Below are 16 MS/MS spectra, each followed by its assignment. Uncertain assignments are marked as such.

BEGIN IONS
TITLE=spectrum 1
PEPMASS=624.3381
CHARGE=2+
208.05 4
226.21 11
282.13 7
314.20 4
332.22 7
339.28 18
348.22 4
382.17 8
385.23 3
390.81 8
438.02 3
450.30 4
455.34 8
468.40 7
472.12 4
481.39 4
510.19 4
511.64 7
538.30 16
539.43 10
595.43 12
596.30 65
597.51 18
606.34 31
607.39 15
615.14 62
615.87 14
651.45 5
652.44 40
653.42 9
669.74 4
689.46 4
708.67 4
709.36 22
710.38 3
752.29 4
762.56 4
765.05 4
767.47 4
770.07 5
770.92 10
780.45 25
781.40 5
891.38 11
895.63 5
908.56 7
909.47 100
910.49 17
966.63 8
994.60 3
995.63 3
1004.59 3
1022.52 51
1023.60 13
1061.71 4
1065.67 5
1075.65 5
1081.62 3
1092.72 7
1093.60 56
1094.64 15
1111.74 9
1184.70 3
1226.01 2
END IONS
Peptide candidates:
* R(+10.01)DAQDIAELAK(+8.01), 99%
Bond coverage: 10 of 10
Protein: Uncharacterized hydrolase SAV2581 (SAV2581, Q99R57)
Taxon: Staphylococcus aureus
Residues whose order the peaks leave open: none
Peak labels:
- 226.21: y2
- 282.13: b2
- 339.28: y3
- 450.30: y4-H2O
- 455.34: b8++
- 468.40: y4
- 481.39: b4
- 596.30: b5
- 615.14: prec-H2O++
- 652.44: y6
- 653.42: y6 M+1
- 709.36: b6
- 710.38: b6 M+1
- 762.56: b7-H2O
- 767.47: y7
- 780.45: b7
- 781.40: b7 M+1
- 891.38: b8-H2O
- 895.63: y8
- 909.47: b8
- 910.49: b8 M+1
- 966.63: y9
- 994.60: a9
- 1004.59: b9-H2O
- 1022.52: b9
- 1023.60: b9 M+1
- 1065.67: a10
- 1075.65: b10-H2O
- 1081.62: y10
- 1093.60: b10
- 1094.64: b10 M+1

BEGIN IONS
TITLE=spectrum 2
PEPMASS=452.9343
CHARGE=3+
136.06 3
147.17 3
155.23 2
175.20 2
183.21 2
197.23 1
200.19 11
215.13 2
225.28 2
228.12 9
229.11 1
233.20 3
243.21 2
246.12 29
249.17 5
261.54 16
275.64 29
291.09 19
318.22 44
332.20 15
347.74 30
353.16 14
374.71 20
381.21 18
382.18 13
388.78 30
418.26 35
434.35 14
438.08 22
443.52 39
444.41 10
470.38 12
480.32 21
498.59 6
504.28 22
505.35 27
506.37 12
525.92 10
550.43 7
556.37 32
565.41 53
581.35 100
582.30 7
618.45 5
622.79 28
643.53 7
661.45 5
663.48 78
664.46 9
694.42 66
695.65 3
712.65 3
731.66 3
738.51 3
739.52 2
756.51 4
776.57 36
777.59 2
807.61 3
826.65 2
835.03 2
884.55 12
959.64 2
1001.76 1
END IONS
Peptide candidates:
* (+57.02)-AVKPPIIYGDVK, 60%
Peak labels:
- 136.06: imm Y
- 147.17: y1
- 200.19: a2
- 228.12: b2
- 246.12: y2
- 275.64: b5++
- 332.20: b6++
- 347.74: y6++
- 388.78: b7++
- 418.26: y4
- 470.38: b8++
- 550.43: b5
- 556.37: b10++
- 565.41: y10++
- 581.35: y5
- 582.30: y5 M+1
- 663.48: b6
- 664.46: b6 M+1
- 694.42: y6
- 776.57: b7
- 777.59: b7 M+1
- 807.61: y7

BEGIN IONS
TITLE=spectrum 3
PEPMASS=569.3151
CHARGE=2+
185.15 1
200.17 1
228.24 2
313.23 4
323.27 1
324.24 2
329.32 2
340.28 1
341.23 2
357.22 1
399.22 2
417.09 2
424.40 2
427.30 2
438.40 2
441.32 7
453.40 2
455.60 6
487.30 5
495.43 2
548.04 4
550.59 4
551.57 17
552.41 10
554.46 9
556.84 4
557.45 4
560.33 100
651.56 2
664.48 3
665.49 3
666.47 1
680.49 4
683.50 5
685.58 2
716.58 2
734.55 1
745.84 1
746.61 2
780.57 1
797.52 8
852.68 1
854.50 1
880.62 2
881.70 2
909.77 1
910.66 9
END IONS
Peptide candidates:
* QVLNELQQR(+10.01), 99%
Bond coverage: 6 of 8
Protein: Uncharacterized protein (NWMN_0842, A0A0H3K7S4)
Taxon: Staphylococcus aureus
Residues whose order the peaks leave open: Q1-V2, Q8-R9
Peak labels:
- 228.24: b2
- 313.23: y2
- 424.40: y3-NH3
- 438.40: b4-NH3
- 441.32: y3
- 554.46: y4
- 560.33: prec-H2O++
- 665.49: y5-H2O
- 680.49: b6-NH3
- 683.50: y5
- 797.52: y6
- 910.66: y7

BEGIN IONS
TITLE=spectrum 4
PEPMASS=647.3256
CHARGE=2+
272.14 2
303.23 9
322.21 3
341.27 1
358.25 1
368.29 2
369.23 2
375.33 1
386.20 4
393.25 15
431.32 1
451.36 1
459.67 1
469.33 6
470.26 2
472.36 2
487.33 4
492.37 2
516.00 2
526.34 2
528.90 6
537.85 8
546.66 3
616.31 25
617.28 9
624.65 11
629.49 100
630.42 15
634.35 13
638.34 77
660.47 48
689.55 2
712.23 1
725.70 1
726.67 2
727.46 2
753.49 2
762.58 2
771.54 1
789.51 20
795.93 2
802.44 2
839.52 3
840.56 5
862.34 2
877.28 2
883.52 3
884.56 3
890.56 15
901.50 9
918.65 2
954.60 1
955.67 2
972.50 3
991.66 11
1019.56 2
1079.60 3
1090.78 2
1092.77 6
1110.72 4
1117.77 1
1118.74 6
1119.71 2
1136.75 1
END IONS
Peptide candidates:
* (+57.02)-SGTTTEPAVAFR, 60%
Peak labels:
- 303.23: b3
- 322.21: y2
- 386.20: b4-H2O
- 393.25: y3
- 487.33: b5-H2O
- 537.85: y10-H2O++
- 616.31: b6-H2O
- 617.28: b6-H2O M+1
- 634.35: b6
- 638.34: prec-H2O++
- 660.47: y6
- 789.51: y7
- 802.44: b8
- 883.52: b9-H2O
- 890.56: y8
- 901.50: b9
- 972.50: b10
- 991.66: y9
- 1092.77: y10

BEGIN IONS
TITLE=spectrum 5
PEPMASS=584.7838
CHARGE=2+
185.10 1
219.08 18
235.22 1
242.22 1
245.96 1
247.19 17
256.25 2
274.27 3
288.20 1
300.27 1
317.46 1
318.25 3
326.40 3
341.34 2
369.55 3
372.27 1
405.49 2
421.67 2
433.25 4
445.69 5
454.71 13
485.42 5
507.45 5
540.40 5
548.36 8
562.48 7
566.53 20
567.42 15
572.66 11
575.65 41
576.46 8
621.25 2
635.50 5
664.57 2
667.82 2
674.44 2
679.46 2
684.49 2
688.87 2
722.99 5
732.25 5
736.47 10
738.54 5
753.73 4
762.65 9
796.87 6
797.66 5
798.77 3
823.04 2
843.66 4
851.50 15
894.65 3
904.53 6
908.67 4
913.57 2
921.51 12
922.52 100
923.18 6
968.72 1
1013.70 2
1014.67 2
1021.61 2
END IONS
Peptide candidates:
* FVADTSYETK(+8.01), 99%
Bond coverage: 7 of 9
Protein: Alpha-acetolactate decarboxylase (alsD, A0A0H3K9X8)
Taxon: Staphylococcus aureus
Residues whose order the peaks leave open: Y7-E8, T9-K10
Peak labels:
- 247.19: b2
- 256.25: y2
- 300.27: b3-H2O
- 318.25: b3
- 433.25: b4
- 548.36: y4
- 575.65: prec-H2O++
- 621.25: b6
- 635.50: y5
- 736.47: y6
- 851.50: y7
- 904.53: y8-H2O
- 922.52: y8
- 1021.61: y9

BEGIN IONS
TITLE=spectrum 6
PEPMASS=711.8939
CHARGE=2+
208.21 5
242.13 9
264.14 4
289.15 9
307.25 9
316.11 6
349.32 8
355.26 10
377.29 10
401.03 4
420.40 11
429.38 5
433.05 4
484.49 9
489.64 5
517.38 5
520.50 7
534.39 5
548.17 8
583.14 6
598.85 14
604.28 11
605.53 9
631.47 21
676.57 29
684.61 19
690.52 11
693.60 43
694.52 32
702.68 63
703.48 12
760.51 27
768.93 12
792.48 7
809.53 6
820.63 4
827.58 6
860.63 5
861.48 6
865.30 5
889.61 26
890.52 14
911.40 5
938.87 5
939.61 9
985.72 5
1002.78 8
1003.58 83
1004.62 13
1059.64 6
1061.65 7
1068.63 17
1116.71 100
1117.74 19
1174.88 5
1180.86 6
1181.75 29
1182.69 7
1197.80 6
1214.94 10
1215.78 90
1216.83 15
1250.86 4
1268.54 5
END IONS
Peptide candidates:
* AK(+8.01)VINEEFEISK(+8.01), 99%
Bond coverage: 10 of 11
Protein: Probable malate:quinone oxidoreductase 2 (mqo2, P65424)
Taxon: Staphylococcus aureus
Residues whose order the peaks leave open: S11-K12
Peak labels:
- 208.21: b2
- 242.13: y2
- 307.25: b3
- 355.26: y3
- 420.40: b4
- 484.49: y4
- 517.38: b5-NH3
- 534.39: b5
- 631.47: y5
- 676.57: y11++
- 702.68: prec-H2O++
- 760.51: y6
- 792.48: b7
- 889.61: y7
- 890.52: y7 M+1
- 939.61: b8
- 985.72: y8-H2O
- 1003.58: y8
- 1004.62: y8 M+1
- 1068.63: b9
- 1116.71: y9
- 1117.74: y9 M+1
- 1181.75: b10
- 1182.69: b10 M+1
- 1197.80: y10-H2O
- 1215.78: y10
- 1216.83: y10 M+1
- 1250.86: b11-H2O

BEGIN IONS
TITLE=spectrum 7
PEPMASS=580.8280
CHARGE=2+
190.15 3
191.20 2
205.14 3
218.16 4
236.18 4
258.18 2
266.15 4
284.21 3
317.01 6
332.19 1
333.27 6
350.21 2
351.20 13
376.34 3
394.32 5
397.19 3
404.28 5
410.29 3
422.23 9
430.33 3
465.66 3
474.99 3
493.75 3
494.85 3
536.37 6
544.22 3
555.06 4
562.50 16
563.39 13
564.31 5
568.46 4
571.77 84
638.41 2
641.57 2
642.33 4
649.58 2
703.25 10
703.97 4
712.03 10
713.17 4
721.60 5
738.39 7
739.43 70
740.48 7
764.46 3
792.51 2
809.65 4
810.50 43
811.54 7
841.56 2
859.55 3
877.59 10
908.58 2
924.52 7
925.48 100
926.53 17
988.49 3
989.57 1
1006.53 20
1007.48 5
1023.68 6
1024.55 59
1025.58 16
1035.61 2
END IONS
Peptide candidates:
* K(+8.01)VDAPSGTLEK(+8.01), 99%
Bond coverage: 8 of 10
Protein: 4-hydroxy-tetrahydrodipicolinate reductase (dapB, A6QGU7)
Taxon: Staphylococcus aureus
Residues whose order the peaks leave open: S6-T8
Peak labels:
- 218.16: b2-H2O
- 236.18: b2
- 266.15: y2-H2O
- 284.21: y2
- 333.27: b3-H2O
- 351.20: b3
- 394.32: a4
- 397.19: y3
- 404.28: b4-H2O
- 422.23: b4
- 571.77: prec-H2O++
- 642.33: y6
- 739.43: y7
- 740.48: y7 M+1
- 764.46: b8
- 792.51: y8-H2O
- 810.50: y8
- 811.54: y8 M+1
- 859.55: b9-H2O
- 877.59: b9
- 925.48: y9
- 926.53: y9 M+1
- 988.49: b10-H2O
- 1006.53: b10
- 1024.55: y10
- 1025.58: y10 M+1

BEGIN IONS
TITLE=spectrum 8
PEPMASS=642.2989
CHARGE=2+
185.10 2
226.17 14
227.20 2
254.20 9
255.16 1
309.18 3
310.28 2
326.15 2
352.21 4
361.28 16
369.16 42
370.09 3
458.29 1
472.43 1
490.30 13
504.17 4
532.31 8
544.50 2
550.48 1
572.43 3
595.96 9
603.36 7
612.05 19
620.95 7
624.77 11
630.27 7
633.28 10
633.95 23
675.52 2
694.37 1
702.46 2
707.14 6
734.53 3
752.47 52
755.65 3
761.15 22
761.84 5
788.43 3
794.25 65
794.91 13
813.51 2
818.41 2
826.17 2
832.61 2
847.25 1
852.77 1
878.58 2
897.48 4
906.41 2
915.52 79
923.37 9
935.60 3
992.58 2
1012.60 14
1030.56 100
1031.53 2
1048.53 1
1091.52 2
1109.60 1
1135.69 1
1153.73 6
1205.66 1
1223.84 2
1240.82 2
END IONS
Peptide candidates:
* (+26.02)-NLDYDFESVR, 90%
Bond coverage: 6 of 9
Protein: 5-methyltetrahydropteroyltriglutamate--homocysteine methyltransferase (metE, A6QE38)
Taxon: Staphylococcus aureus
Residues whose order the peaks leave open: D5-F6, S8-R10
Peak labels:
- 226.17: a2
- 254.20: b2
- 352.21: b3-NH3
- 361.28: y3
- 369.16: b3
- 370.09: b3 M+1
- 490.30: y4
- 504.17: a4
- 532.31: b4
- 572.43: y9++
- 630.27: b5-NH3
- 633.28: prec-H2O++
- 734.53: y6-H2O
- 752.47: y6
- 794.25: b6
- 897.48: y7-H2O
- 906.41: b7-NH3
- 915.52: y7
- 923.37: b7
- 1012.60: y8-H2O
- 1030.56: y8
- 1031.53: y8 M+1

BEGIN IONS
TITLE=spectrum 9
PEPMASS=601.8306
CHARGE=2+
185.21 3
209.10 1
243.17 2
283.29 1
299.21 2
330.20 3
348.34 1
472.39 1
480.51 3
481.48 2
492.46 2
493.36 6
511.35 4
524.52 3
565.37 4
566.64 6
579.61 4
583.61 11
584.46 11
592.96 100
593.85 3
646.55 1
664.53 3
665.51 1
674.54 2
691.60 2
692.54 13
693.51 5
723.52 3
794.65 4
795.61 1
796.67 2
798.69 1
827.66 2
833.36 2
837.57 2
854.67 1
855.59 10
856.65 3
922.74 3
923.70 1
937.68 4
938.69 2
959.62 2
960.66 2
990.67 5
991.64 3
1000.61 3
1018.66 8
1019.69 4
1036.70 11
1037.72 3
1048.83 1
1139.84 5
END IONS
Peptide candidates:
* R(+10.01)NQALVYYR(+10.01), 99%
Bond coverage: 7 of 8
Protein: Pyridine nucleotide-disulphide oxidoreductase (NWMN_1388, A0A0H3K8L5)
Taxon: Staphylococcus aureus
Residues whose order the peaks leave open: L5-V6
Peak labels:
- 185.21: y1
- 330.20: y2-H2O
- 348.34: y2
- 480.51: b4
- 493.36: y3-H2O
- 511.35: y3
- 565.37: a5
- 592.96: prec-H2O++
- 664.53: a6
- 674.54: b6-H2O
- 692.54: b6
- 693.51: b6 M+1
- 723.52: y5
- 794.65: y6
- 795.61: y6 M+1
- 827.66: a7
- 837.57: b7-H2O
- 855.59: b7
- 856.65: b7 M+1
- 922.74: y7
- 923.70: y7 M+1
- 990.67: a8
- 1000.61: b8-H2O
- 1018.66: b8
- 1036.70: y8
- 1037.72: y8 M+1

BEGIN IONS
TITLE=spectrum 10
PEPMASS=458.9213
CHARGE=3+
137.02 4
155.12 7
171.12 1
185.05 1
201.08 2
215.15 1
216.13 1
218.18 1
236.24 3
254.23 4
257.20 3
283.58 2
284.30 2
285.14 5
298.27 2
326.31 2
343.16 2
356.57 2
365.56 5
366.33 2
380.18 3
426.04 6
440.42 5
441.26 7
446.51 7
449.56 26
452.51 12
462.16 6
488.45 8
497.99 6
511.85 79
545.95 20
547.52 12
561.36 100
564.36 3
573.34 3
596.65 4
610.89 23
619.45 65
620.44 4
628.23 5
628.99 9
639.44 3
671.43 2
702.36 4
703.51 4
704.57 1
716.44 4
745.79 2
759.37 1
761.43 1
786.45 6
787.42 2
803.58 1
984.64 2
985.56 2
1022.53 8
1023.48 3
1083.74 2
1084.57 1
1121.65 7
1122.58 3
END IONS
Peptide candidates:
* HFDR(+10.01)IEDVVVK(+8.01), 99%
Bond coverage: 7 of 10
Protein: Glutamate synthase, large subunit (gltB, A0A0H3KEH4)
Taxon: Staphylococcus aureus
Residues whose order the peaks leave open: R4-D7
Peak labels:
- 155.12: y1
- 236.24: y2-H2O
- 254.23: y2
- 257.20: a2
- 285.14: b2
- 452.51: y4
- 462.16: b7++
- 488.45: y8++
- 511.85: b8++
- 545.95: y9++
- 561.36: b9++
- 619.45: y10++
- 1022.53: b8
- 1023.48: b8 M+1
- 1121.65: b9
- 1122.58: b9 M+1

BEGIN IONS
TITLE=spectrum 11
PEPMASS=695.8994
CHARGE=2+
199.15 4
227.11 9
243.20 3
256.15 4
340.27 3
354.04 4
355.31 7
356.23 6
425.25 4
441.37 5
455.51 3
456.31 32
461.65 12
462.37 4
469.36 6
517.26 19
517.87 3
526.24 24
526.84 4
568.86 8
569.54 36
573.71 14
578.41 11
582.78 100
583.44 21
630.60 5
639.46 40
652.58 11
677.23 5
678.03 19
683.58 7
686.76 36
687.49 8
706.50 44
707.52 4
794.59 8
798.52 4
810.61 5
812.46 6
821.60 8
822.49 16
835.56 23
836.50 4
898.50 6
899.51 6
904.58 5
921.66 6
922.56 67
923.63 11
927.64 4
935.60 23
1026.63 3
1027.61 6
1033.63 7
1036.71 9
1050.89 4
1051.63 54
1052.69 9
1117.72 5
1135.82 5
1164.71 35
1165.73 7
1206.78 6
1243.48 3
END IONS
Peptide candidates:
* LLIESEHLTVAR(+10.01), 99%
Bond coverage: 11 of 11
Protein: Uncharacterized peptidase SAV1708 (SAV1708, Q99TF5)
Taxon: Staphylococcus aureus
Residues whose order the peaks leave open: none
Peak labels:
- 227.11: b2
- 256.15: y2
- 340.27: b3
- 355.31: y3
- 441.37: a4
- 456.31: y4
- 461.65: y8++
- 469.36: b4
- 517.26: y9-H2O++
- 526.24: y9++
- 569.54: y5
- 582.78: y10++
- 639.46: y11++
- 686.76: prec-H2O++
- 706.50: y6
- 707.52: y6 M+1
- 794.59: a7
- 822.49: b7
- 835.56: y7
- 836.50: y7 M+1
- 904.58: y8-H2O
- 922.56: y8
- 923.63: y8 M+1
- 935.60: b8
- 1033.63: y9-H2O
- 1036.71: b9
- 1051.63: y9
- 1052.69: y9 M+1
- 1117.72: b10-H2O
- 1135.82: b10
- 1164.71: y10
- 1165.73: y10 M+1
- 1206.78: b11

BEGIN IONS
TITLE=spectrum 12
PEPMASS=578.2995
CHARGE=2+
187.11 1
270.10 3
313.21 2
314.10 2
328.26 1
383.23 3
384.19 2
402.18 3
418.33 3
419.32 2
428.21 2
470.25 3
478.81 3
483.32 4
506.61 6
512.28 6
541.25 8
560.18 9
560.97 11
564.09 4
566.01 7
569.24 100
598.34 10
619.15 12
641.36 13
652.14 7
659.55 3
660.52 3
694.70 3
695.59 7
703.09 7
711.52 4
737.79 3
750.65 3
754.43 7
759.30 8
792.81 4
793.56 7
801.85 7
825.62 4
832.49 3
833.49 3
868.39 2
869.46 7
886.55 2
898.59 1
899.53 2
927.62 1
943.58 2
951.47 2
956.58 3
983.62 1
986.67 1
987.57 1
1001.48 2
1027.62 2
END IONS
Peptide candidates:
* QAMNIDGLGTK(+8.01), 99%
Bond coverage: 4 of 10
Protein: DNA ligase (ligA, A6QID2)
Taxon: Staphylococcus aureus
Residues whose order the peaks leave open: Q1-A2, M3-N4, G7-K11
Peak labels:
- 478.81: y9++
- 483.32: y5
- 541.25: b5-NH3
- 569.24: prec-H2O++
- 598.34: y6
- 711.52: y7
- 956.58: y9

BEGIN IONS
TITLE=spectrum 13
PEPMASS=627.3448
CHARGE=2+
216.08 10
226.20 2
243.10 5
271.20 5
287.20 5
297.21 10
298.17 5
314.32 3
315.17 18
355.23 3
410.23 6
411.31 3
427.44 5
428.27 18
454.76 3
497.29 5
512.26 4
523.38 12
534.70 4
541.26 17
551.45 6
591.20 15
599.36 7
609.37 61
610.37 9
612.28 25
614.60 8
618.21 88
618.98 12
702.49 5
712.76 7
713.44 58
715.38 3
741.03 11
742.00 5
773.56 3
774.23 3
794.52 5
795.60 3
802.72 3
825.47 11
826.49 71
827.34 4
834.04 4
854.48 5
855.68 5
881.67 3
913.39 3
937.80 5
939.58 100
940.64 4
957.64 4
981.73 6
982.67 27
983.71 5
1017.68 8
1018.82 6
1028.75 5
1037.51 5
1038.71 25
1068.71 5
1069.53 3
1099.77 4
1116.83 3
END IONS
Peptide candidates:
* NTVLITDEAAAK(+8.01), 99%
Bond coverage: 8 of 11
Protein: Glycolytic operon regulator (gapR, A0A0H3K7L1)
Taxon: Staphylococcus aureus
Residues whose order the peaks leave open: N1-T2, E8-A9, A11-K12
Peak labels:
- 216.08: b2
- 226.20: y2
- 287.20: a3
- 297.21: y3 or b3-H2O
- 315.17: b3
- 410.23: b4-H2O
- 428.27: b4
- 497.29: y5
- 523.38: b5-H2O
- 541.26: b5
- 612.28: y6
- 618.21: prec-H2O++
- 713.44: y7
- 826.49: y8
- 827.34: y8 M+1
- 939.58: y9
- 940.64: y9 M+1
- 957.64: b9
- 1038.71: y10

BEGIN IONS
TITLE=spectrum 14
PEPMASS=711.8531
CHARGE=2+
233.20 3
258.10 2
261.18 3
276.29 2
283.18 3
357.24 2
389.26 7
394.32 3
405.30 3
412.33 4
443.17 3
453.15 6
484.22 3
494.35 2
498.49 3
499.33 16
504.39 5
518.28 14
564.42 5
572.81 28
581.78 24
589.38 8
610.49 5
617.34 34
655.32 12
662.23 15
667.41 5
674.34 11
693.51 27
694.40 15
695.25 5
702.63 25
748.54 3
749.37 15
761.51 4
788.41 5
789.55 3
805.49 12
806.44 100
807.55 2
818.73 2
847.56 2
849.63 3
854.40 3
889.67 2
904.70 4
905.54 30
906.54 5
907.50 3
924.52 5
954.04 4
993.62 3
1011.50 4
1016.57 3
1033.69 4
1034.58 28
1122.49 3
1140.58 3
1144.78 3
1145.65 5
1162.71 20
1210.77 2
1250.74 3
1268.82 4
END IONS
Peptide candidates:
* IFQEVGSYSEQK(+8.01), 99%
Bond coverage: 10 of 11
Protein: ATP-dependent helicase/deoxyribonuclease subunit B (addB, A6QFH7)
Taxon: Staphylococcus aureus
Residues whose order the peaks leave open: Q11-K12
Peak labels:
- 233.20: a2
- 261.18: b2
- 283.18: y2
- 389.26: b3
- 394.32: y3-H2O
- 412.33: y3
- 499.33: y4
- 518.28: b4
- 572.81: y10-H2O++
- 581.78: y10++
- 589.38: a5
- 617.34: b5
- 655.32: y11++
- 662.23: y5
- 674.34: b6
- 749.37: y6
- 761.51: b7
- 788.41: y7-H2O
- 789.55: y7-H2O M+1
- 806.44: y7
- 807.55: y7 M+1
- 905.54: y8
- 924.52: b8
- 993.62: b9-H2O
- 1011.50: b9
- 1016.57: y9-H2O
- 1034.58: y9
- 1122.49: b10-H2O
- 1140.58: b10
- 1145.65: y10-NH3
- 1162.71: y10
- 1250.74: b11-H2O

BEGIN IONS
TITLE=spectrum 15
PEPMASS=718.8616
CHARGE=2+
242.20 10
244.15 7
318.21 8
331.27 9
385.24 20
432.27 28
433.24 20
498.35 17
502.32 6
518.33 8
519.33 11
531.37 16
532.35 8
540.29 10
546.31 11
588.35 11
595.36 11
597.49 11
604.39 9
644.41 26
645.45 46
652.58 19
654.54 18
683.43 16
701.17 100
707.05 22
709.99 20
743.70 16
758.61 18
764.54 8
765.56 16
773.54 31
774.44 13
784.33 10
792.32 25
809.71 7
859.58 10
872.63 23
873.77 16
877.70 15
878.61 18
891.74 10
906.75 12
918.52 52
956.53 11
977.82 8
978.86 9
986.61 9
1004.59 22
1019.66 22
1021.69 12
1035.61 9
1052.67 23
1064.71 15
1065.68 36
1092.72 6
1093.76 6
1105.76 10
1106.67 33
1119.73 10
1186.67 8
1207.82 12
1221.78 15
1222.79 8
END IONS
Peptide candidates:
* NDTSFVNIIDYK(+8.01), 99%
Bond coverage: 8 of 11
Protein: ATP-dependent helicase/deoxyribonuclease subunit B (addB, A6QFH7)
Taxon: Staphylococcus aureus
Residues whose order the peaks leave open: N1-D2, N7-I8, Y11-K12
Peak labels:
- 318.21: y2
- 331.27: b3
- 546.31: y4
- 604.39: y10++
- 709.99: prec-H2O++
- 773.54: y6
- 774.44: y6 M+1
- 872.63: y7
- 873.77: y7 M+1
- 986.61: b9-H2O
- 1004.59: b9
- 1019.66: y8
- 1106.67: y9
- 1119.73: b10
- 1207.82: y10

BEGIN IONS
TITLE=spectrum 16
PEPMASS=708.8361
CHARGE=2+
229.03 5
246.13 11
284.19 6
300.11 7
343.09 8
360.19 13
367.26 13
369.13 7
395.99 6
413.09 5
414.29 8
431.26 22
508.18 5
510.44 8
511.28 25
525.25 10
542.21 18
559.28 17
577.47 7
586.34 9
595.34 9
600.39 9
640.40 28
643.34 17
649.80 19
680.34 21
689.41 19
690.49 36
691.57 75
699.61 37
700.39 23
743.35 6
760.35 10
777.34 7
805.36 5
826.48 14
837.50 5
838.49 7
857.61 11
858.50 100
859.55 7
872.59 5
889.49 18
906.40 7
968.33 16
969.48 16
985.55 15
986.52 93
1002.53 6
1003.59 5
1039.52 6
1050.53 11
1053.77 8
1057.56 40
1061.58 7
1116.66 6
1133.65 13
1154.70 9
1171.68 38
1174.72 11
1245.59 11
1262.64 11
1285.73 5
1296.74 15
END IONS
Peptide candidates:
* MNNAQFAENLEK(+8.01), 99%
Bond coverage: 9 of 11
Protein: Type VII secretion system accessory factor EsaA (esaA, P0C049)
Taxon: Staphylococcus aureus
Residues whose order the peaks leave open: F6-A7, N9-L10
Peak labels:
- 229.03: b2-NH3
- 246.13: b2
- 284.19: y2
- 343.09: b3-NH3
- 360.19: b3
- 413.09: b4-H2O
- 414.29: b4-NH3
- 431.26: b4
- 511.28: y4
- 542.21: b5-NH3
- 559.28: b5
- 577.47: y10-H2O++
- 586.34: y10++
- 640.40: y5
- 643.34: y11++
- 689.41: b6-NH3
- 699.61: prec-H2O++
- 760.35: b7-NH3
- 777.34: b7
- 858.50: y7
- 859.55: y7 M+1
- 889.49: b8-NH3
- 906.40: b8
- 969.48: y8-NH3
- 986.52: y8
- 1002.53: b9-H2O
- 1039.52: y9-H2O
- 1057.56: y9
- 1116.66: b10-NH3
- 1133.65: b10
- 1154.70: y10-NH3
- 1171.68: y10
- 1245.59: b11-NH3
- 1262.64: b11
- 1285.73: y11

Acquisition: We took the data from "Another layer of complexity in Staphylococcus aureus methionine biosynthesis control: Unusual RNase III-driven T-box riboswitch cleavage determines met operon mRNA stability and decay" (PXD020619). Derived from Staphylococcus aureus subsp. aureus str. Newman. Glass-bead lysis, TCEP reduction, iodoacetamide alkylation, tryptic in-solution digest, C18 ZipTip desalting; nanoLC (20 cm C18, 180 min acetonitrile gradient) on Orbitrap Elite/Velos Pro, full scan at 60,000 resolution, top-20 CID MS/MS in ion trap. Digestion was done with trypsin. Low-resolution MS/MS; allow 0.5 m/z on fragment masses.